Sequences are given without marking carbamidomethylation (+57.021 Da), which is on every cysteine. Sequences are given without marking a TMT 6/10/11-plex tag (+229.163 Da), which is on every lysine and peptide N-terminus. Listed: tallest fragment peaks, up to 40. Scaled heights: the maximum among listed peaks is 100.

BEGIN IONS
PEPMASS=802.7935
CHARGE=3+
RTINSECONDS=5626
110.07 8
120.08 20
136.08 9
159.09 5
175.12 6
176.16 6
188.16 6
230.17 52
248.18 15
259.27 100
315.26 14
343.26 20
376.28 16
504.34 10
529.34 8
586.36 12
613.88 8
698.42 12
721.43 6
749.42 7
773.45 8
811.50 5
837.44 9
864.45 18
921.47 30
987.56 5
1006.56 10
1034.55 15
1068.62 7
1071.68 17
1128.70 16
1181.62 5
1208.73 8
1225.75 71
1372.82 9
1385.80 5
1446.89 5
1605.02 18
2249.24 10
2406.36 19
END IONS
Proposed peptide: LWGYN(+0.98)GLFPGPTIEVKR
Certainty: 99%
Modified residues: deamidation on N5; Elemental formula: C109[13C]8H178N24[15N]2O28; Mass error: +3.1 ppm; Cleavages seen: 11 of 16; Protein's organism: Bacillus subtilis; Order not shown by the fragments: P11-K16
Matched peaks: 175.12 = y1; 1071.68 = y7; 1128.70 = y8; 1225.75 = y9; 1372.82 = y10; 343.26 = b1; 529.34 = b2; 586.36 = b3; 749.42 = b4; 864.45 = b5; 921.47 = b6; 1034.55 = b7; 1181.62 = b8; 1208.73 = y9-NH3; 315.26 = a1; 721.43 = a4; 1006.56 = a7; 2406.36 = precursor; 120.08 = immonium F; 136.08 = immonium Y; 159.09 = immonium W; 230.17 = intact tag

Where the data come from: Species: Bacillus subtilis PY79. Experimental condition: strain: PY79; material: mature spores; extract: high pH reversed-phase peptide fraction; fraction: 7. The digest was prepared with trypsin. MS/MS acquired on Orbitrap Fusion.